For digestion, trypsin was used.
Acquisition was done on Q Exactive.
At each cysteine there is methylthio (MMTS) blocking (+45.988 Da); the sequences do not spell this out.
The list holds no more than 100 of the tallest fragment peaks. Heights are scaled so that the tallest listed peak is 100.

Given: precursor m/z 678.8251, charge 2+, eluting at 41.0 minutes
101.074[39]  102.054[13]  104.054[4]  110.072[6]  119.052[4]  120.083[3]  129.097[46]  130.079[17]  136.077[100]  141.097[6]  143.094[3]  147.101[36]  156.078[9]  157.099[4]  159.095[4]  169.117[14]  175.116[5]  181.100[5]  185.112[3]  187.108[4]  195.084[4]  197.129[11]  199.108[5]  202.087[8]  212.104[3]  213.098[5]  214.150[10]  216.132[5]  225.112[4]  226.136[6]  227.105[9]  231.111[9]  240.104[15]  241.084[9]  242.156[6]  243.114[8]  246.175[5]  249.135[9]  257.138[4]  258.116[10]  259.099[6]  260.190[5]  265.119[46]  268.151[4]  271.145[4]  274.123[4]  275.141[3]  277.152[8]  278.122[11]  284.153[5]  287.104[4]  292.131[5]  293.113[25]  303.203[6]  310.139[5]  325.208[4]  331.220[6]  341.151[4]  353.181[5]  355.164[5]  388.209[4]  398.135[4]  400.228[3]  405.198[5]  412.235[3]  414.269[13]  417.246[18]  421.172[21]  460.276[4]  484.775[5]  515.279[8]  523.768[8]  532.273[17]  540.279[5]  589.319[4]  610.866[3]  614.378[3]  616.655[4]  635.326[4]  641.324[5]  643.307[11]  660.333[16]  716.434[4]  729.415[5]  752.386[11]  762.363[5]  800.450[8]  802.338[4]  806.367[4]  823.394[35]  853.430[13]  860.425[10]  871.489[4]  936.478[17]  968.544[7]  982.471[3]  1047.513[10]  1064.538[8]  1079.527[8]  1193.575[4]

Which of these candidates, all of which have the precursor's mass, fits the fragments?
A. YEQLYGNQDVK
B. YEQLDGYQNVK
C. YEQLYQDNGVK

(C)

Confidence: near certain, 99%
Fragment matches:
102.054 imm(E)
136.077 imm(Y)
265.119 a2
293.113 b2
303.203 y3
417.246 y4
421.172 b3
523.768 y9-H2O++
532.273 y5
643.307 y6-NH3
660.333 y6
806.367 y7-NH3
823.394 y7
936.478 y8
1047.513 y9-NH3
1064.538 y9
1193.575 y10